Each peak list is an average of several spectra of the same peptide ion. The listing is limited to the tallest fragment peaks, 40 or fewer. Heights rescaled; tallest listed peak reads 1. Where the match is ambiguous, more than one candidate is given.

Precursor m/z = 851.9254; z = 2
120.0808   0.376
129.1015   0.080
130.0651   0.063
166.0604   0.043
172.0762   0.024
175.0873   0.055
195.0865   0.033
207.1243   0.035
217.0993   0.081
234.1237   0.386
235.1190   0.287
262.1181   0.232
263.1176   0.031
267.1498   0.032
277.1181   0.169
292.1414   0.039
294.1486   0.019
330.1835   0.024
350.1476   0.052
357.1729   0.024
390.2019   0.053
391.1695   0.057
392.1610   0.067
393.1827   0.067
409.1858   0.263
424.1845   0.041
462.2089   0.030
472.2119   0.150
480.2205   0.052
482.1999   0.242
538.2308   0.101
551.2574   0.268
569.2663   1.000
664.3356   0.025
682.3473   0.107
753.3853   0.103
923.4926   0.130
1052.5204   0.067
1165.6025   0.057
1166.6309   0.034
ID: NFFELEGIAIPHGTSA - 0.99
Modified residues: none
Molecular formula: C78H115N19O24
Calculated monoisotopic mass: 1701.8362 Da
Taxon: Escherichia coli
Residues the ladder does not order: N1-F2, G7-I8, H12-A16
Peak identities:
imm F: 120.0808
internal-HG: 195.0865
internal-PH-CO: 207.1243
a2+: 234.1237
internal-PH: 235.1190
b2+: 262.1181
b2+ isotope: 263.1176
internal-FE: 277.1181
internal-PHG: 292.1414
internal-FEL: 390.2019
b3-H2O+: 391.1695
b3-NH3+: 392.1610
internal-PHGT: 393.1827
b3+: 409.1858
internal-FFE: 424.1845
y5+: 472.2119
internal-PHGTS: 480.2205
b4+: 538.2308
y6-H2O+: 551.2574
y6+: 569.2663
y7-H2O+: 664.3356
y7+: 682.3473
y8+: 753.3853
y10+: 923.4926
y11+: 1052.5204
y12+: 1165.6025

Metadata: Organism(s): Escherichia coli. Fragmentation used: HCD.